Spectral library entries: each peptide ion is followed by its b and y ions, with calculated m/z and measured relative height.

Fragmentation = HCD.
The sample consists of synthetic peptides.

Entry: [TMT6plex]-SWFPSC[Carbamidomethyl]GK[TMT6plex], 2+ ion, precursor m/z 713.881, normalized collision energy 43
317.202(9999) = b1;
376.276(1100) = y1;
389.210(200) = y5++;
433.297(2199) = y2;
503.282(6098) = b2;
593.328(1999) = y3;
650.350(2199) = b3;
680.360(1700) = y4;
747.403(200) = b4;
777.413(5600) = y5;
834.435(100) = b5;
924.481(900) = y6;
1110.560(100) = y7

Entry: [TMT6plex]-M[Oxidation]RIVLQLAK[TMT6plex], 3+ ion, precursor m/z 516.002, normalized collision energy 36
224.160(200) = y2++;
267.157(600) = b2++;
280.702(200) = y3++;
373.233(500) = b4++;
376.276(4699) = y1;
429.775(300) = b5++;
447.313(9999) = y2;
493.805(1200) = b6++;
550.347(300) = b7++;
560.397(7099) = y3;
585.400(4499) = y8++;
688.456(3401) = y4;
801.540(1700) = y5;
900.608(700) = y6;
986.602(300) = b6;
1013.692(400) = y7;
1170.723(600) = b8

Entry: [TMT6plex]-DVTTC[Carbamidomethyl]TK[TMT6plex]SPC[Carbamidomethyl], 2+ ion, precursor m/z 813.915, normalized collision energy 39
179.048(1400) = y1;
276.101(2800) = y2;
345.197(9999) = b1;
363.133(700) = y3;
444.266(2900) = b2;
491.238(300) = y6++;
545.313(2400) = b3;
632.852(1700) = b7++;
646.361(1300) = b4;
676.368(1500) = b8++;
720.391(1100) = y4;
806.392(1000) = b5;
821.439(1100) = y5;
907.439(800) = b6;
981.469(500) = y6;
1082.517(400) = y7;
1183.565(300) = y8;
1264.697(100) = b7;
1282.633(200) = y9

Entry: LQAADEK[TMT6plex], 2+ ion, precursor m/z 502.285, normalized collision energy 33
242.150(5698) = b2;
313.187(2400) = b3;
346.195(100) = y4++;
376.276(1899) = y1;
384.224(200) = b4;
445.743(300) = y6++;
505.318(2600) = y2;
620.345(3401) = y3;
691.382(3601) = y4;
762.419(9999) = y5

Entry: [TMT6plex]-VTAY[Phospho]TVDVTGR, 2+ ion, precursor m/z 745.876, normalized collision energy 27
175.119(1500) = y1;
232.140(1300) = y2;
329.239(7299) = b1;
333.188(2099) = y3;
430.286(1899) = b2;
432.257(9999) = y4;
501.323(800) = b3;
547.283(900) = y5;
581.761(200) = y10++;
646.352(200) = y6;
845.401(400) = b5;
944.469(500) = b6;
1059.496(3200) = b7;
1061.466(1000) = y9;
1158.565(700) = b8;
1162.514(2099) = y10;
1316.634(300) = b10